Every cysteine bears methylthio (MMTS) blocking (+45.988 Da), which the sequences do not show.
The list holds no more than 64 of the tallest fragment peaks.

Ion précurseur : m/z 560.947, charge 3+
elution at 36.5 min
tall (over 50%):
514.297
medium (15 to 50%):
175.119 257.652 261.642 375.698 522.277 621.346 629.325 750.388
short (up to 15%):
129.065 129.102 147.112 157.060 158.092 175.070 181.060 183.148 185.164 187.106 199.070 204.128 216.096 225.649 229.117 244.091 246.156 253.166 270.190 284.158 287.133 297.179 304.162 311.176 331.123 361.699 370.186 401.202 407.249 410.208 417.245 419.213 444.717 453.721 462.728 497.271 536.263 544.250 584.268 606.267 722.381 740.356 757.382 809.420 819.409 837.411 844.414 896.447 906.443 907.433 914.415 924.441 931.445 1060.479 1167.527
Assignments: y1 +R (175.119), y2 +E (304.162), y3 +L (417.245), y4 +P (514.297), y4++ (257.652), y5 +D (629.325), y6 +Q (757.382), y7 +S (844.414), y8 +S (931.445), y9 +E (1060.479), b2 +LR (270.190), b3 +H (407.249), b3++ (204.128), b4 +D (522.277), b4++ (261.642), b5 +V (621.346), b5++ (311.176), b6 +E (750.388), b6++ (375.698), b7++ +S (419.213), b8++ +S (462.728), b10 +QD (1167.527), b10++ (584.268), y1-NH3 (158.092), y2-NH3 (287.133), y4-NH3 (497.271), y6-NH3 (740.356), y6-H2O++ (370.186), y8-NH3 (914.415), b2-NH3 (253.166), b7-H2O (819.409), b7-H2O++ (410.208), b8-H2O (906.443), b8-NH3 (907.433), b8-H2O++ (453.721), internal-SS-H2O (157.060), internal-SS (175.070), internal-SQ (216.096), internal-VE (229.117), internal-QD (244.091), internal-SQD (331.123)
Call: LRHDVESSQDPLER - very high, 99%
Molecular formula: C69H113N23O26
Theoretical neutral mass: 1679.8227 Da
Explained intensity: 83%
Bond coverage: 12 of 13
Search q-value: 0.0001
Species: Marchantia polymorpha
Neutral mass: 1679.819 Da
Residues whose order the peaks leave open: L1-R2

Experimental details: The sample is from Marchantia polymorpha. The sample was digested using trypsin. Measured on Orbitrap Exploris 480 (HCD).